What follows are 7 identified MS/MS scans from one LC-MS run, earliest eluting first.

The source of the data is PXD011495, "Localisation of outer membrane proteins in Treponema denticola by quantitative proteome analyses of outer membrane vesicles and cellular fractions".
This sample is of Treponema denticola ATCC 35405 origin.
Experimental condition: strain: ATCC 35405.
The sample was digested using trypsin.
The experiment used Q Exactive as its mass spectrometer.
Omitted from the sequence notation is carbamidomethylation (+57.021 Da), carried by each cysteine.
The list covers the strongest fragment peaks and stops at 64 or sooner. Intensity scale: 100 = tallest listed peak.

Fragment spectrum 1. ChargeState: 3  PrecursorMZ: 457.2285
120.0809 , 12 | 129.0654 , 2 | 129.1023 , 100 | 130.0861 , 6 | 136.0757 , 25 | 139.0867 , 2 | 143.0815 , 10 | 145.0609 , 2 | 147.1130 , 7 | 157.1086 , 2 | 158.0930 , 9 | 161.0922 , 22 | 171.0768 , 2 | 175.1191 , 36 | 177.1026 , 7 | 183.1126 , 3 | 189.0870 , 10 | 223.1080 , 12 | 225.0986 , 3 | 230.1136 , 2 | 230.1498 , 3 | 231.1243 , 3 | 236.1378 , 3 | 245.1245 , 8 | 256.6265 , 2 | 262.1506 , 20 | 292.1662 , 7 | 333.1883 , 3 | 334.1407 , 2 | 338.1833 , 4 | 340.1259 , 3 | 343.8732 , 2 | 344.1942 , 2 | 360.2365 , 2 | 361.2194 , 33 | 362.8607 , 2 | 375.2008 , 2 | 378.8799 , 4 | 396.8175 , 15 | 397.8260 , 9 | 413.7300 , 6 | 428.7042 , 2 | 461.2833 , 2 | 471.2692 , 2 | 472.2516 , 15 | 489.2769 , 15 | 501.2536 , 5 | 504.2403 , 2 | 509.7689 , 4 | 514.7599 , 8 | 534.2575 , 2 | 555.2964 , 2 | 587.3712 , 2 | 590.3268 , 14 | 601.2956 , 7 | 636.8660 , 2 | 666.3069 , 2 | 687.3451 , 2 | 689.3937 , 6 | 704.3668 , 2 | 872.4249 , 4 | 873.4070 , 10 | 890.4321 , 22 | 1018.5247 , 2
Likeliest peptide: TSYKGENTQVSR
Match probability: 99%
Other possibilities: none
Taxon: Treponema denticola
Stretches of unproven order: T1-S2, G5-E6
Peak identities:
175.1191  y1
262.1506  y2
361.2194  y3
489.2769  y4
590.3268  y5
704.3668  y6
890.4321  y8
1018.5247  y9
509.7689  y9++
189.0870  b2
666.3069  b6
157.1086  y1-H2O
158.0930  y1-NH3
245.1245  y2-NH3
344.1942  y3-NH3
471.2692  y4-H2O
472.2516  y4-NH3
236.1378  y4-H2O++
687.3451  y6-NH3
872.4249  y8-H2O
873.4070  y8-NH3
501.2536  y9-NH3++
171.0768  b2-H2O
334.1407  b3-H2O
161.0922  a2
230.1136  int TQ
292.1662  int YK
136.0757  imm. Y

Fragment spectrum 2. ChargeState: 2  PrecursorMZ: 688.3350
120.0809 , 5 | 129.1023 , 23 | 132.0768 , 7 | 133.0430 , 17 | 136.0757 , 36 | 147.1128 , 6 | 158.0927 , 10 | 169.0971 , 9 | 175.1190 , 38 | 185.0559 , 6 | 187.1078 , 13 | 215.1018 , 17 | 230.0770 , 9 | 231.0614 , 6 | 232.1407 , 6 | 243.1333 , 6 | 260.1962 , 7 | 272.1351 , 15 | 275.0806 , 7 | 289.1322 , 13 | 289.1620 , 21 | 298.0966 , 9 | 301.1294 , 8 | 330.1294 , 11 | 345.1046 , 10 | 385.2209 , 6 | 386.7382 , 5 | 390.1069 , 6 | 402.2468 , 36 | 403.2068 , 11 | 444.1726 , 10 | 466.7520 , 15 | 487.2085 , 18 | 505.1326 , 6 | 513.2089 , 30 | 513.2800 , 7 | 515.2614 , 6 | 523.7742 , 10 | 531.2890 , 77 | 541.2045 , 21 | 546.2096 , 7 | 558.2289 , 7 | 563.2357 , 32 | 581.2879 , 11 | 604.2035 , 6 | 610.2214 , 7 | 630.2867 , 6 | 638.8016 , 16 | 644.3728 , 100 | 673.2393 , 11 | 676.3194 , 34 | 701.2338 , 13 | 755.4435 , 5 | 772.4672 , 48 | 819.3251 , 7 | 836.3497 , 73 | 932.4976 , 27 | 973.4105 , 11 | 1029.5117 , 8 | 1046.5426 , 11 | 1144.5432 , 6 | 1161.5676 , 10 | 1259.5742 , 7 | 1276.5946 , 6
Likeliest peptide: VDDNCKIEINR
Match probability: 99%
Other possibilities: none
Taxon: Treponema denticola
Stretches of unproven order: none
Peak identities:
175.1190  y1
289.1620  y2
402.2468  y3
531.2890  y4
644.3728  y5
772.4672  y6
386.7382  y6++
932.4976  y7
466.7520  y7++
1046.5426  y8
523.7742  y8++
1161.5676  y9
581.2879  y9++
1276.5946  y10
638.8016  y10++
215.1018  b2
330.1294  b3
444.1726  b4
604.2035  b5
158.0927  y1-NH3
272.1351  y2-NH3
385.2209  y3-NH3
513.2800  y4-H2O
755.4435  y6-NH3
1029.5117  y8-NH3
515.2614  y8-NH3++
1144.5432  y9-NH3
1259.5742  y10-NH3
630.2867  y10-NH3++
187.1078  a2
230.0770  int DN
231.0614  int DD
243.1333  int IE
275.0806  int NC
289.1322  int CK
345.1046  int DDN
390.1069  int DNC
505.1326  int DDNC
133.0430  imm. C(cam)

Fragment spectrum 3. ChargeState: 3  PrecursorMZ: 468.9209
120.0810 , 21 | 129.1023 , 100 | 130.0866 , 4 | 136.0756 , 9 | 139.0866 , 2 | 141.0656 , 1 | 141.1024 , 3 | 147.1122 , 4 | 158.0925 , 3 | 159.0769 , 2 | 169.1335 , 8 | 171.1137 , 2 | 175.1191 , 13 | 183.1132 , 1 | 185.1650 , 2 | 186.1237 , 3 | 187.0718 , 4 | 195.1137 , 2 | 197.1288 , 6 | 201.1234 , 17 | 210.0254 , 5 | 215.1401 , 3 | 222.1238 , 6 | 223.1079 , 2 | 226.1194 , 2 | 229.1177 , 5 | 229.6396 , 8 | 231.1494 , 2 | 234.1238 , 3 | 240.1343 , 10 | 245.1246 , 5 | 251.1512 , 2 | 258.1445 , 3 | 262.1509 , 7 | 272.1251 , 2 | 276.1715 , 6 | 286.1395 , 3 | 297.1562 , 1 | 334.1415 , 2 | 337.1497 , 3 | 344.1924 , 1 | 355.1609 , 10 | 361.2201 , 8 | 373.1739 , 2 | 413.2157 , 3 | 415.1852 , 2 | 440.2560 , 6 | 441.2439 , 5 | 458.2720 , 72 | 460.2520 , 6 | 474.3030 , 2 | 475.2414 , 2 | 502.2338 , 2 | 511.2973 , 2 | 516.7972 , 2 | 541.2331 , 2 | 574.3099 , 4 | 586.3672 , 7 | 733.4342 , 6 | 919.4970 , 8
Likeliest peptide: EKDIGEFKPVSR
Match probability: 99%
Other possibilities: none
Taxon: Treponema denticola
Stretches of unproven order: E1-K2, G5-E6
Peak identities:
175.1191  y1
262.1509  y2
361.2201  y3
458.2720  y4
229.6396  y4++
586.3672  y5
733.4342  y6
919.4970  y8
460.2520  y8++
516.7972  y9++
574.3099  y10++
258.1445  b2
373.1739  b3
158.0925  y1-NH3
245.1246  y2-NH3
344.1924  y3-NH3
440.2560  y4-H2O
441.2439  y4-NH3
240.1343  b2-H2O
355.1609  b3-H2O
159.0769  int GE-CO
169.1335  int PV-CO
171.1137  int IG
187.0718  int GE
197.1288  int PV
201.1234  int DI-CO
229.1177  int DI
276.1715  int FK
286.1395  int DIG
334.1415  int GEF
415.1852  int DIGE
120.0810  imm. F

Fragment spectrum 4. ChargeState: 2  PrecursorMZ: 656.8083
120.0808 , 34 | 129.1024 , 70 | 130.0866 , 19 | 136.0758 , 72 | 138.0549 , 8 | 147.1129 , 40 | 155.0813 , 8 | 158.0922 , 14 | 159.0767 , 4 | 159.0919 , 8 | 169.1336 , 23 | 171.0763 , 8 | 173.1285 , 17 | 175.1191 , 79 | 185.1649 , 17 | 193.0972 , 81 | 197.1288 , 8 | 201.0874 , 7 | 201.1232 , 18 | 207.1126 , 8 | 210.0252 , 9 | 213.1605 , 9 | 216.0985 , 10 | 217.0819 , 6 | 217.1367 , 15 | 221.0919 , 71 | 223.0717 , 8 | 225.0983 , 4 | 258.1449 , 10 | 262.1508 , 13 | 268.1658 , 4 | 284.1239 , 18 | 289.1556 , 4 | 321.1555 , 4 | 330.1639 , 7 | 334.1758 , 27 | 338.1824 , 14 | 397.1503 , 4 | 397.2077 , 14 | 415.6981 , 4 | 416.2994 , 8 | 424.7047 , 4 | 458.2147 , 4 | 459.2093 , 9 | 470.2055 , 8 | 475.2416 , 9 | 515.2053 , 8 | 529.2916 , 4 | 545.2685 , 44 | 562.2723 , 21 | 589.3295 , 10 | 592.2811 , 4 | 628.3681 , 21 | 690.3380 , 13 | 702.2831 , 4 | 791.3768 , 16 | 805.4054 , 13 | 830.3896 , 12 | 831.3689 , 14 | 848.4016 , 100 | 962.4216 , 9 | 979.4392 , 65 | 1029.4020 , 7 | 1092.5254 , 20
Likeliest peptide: GYLMGTQSHYR
Match probability: 99%
Other possibilities: none
Taxon: Treponema denticola
Stretches of unproven order: G1-Y2
Peak identities:
175.1191  y1
338.1824  y2
475.2416  y3
562.2723  y4
690.3380  y5
791.3768  y6
848.4016  y7
424.7047  y7++
979.4392  y8
1092.5254  y9
221.0919  b2
334.1758  b3
158.0922  y1-NH3
321.1555  y2-NH3
458.2147  y3-NH3
830.3896  y7-H2O
831.3689  y7-NH3
415.6981  y7-H2O++
962.4216  y8-NH3
193.0972  a2
159.0767  int GT
216.0985  int QS
225.0983  int SH
136.0758  imm. Y

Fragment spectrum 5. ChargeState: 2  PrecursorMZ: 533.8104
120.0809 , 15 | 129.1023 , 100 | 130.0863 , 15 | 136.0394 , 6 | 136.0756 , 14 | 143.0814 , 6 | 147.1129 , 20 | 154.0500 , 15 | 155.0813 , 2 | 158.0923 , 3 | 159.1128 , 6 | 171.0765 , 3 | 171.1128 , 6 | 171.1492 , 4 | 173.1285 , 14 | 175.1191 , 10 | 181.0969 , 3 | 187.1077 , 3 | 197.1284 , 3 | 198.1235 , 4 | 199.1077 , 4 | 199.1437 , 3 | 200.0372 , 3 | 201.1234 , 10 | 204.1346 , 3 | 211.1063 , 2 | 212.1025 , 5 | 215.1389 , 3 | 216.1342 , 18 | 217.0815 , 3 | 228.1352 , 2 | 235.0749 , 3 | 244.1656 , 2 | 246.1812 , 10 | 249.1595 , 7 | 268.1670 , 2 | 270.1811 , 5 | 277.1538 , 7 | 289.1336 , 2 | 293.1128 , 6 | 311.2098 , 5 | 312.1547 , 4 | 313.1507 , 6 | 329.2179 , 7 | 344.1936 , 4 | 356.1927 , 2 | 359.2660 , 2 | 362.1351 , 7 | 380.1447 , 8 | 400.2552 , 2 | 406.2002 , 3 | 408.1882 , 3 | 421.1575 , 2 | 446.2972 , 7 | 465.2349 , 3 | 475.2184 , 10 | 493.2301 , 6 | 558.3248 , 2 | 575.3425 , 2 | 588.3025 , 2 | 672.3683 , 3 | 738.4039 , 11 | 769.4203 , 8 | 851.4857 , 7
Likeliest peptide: SKIYESIVK
Match probability: 99%
Other possibilities: none
Taxon: Treponema denticola
Stretches of unproven order: S1-K2
Peak identities:
147.1129  y1
246.1812  y2
359.2660  y3
446.2972  y4
575.3425  y5
738.4039  y6
851.4857  y7
216.1342  b2
329.2179  b3
129.1023  y1-H2O
130.0863  y1-NH3
215.1389  y4-NH3++
198.1235  b2-H2O
199.1077  b2-NH3
311.2098  b3-H2O
362.1351  int YES-H2O
380.1447  int YES
406.2002  int IYE
493.2301  int IYES
136.0756  imm. Y

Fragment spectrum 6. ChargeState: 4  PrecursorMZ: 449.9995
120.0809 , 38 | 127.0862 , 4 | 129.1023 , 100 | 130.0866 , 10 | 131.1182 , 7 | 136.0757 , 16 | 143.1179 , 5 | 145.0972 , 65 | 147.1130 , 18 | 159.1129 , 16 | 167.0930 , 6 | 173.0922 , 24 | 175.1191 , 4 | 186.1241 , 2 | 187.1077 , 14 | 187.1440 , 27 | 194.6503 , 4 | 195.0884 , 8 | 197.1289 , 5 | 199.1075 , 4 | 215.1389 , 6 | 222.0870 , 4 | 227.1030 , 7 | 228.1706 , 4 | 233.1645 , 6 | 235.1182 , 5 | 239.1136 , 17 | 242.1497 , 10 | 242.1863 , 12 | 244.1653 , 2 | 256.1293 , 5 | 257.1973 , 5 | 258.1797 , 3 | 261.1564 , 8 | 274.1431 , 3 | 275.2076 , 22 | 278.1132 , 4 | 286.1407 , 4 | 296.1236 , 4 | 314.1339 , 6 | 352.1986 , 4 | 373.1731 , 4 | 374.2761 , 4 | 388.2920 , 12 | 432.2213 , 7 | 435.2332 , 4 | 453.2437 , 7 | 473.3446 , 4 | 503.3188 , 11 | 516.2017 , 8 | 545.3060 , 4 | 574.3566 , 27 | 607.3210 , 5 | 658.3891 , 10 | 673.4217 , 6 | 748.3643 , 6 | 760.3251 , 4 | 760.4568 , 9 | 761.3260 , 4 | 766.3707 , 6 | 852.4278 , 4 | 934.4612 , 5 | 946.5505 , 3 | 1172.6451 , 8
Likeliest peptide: TATITHPESVSVADLKK
Match probability: 99%
Other possibilities: none
Taxon: Treponema denticola
Stretches of unproven order: T1-A2, I4-H6, P7-E8, S9-V10
Peak identities:
147.1130  y1
275.2076  y2
388.2920  y3
194.6503  y3++
503.3188  y4
574.3566  y5
673.4217  y6
760.4568  y7
946.5505  y9
1172.6451  y11
173.0922  b2
274.1431  b3
129.1023  y1-H2O
130.0866  y1-NH3
257.1973  y2-H2O
258.1797  y2-NH3
256.1293  b3-H2O
607.3210  b6-H2O
145.0972  a2
286.1407  int VAD
296.1236  int PES-H2O
314.1339  int PES
352.1986  int ITH
373.1731  int SVAD
453.2437  int TITH

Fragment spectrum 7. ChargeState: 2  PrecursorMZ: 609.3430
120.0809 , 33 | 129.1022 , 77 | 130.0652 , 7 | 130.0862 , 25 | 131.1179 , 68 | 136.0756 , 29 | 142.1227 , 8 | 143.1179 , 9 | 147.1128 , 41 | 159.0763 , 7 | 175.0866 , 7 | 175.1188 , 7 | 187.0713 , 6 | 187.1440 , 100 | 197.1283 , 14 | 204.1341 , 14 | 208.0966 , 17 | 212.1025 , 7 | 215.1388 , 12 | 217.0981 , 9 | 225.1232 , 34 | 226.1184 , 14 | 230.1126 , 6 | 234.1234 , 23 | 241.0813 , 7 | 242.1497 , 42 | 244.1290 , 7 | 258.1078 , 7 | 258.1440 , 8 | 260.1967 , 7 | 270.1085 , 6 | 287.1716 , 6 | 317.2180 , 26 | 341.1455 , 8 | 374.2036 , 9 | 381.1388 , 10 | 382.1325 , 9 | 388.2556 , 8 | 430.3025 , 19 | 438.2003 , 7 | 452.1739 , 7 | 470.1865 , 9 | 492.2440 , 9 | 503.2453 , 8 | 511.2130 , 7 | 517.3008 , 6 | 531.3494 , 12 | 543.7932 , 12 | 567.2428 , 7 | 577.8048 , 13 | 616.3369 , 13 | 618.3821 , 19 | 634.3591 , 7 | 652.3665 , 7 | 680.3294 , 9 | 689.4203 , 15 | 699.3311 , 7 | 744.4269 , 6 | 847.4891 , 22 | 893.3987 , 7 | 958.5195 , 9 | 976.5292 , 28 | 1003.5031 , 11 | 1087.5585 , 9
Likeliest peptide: LQEGTASTLGIK
Match probability: 99%
Other possibilities: none
Taxon: Treponema denticola
Stretches of unproven order: L1-Q2, G4-T5
Peak identities:
147.1128  y1
260.1967  y2
317.2180  y3
430.3025  y4
531.3494  y5
618.3821  y6
689.4203  y7
847.4891  y9
976.5292  y10
242.1497  b2
129.1022  y1-H2O
130.0862  y1-NH3
958.5195  y10-H2O
1087.5585  y11-NH3
543.7932  y11-H2O++
225.1232  b2-NH3
212.1025  int GTA-H2O
230.1126  int GTA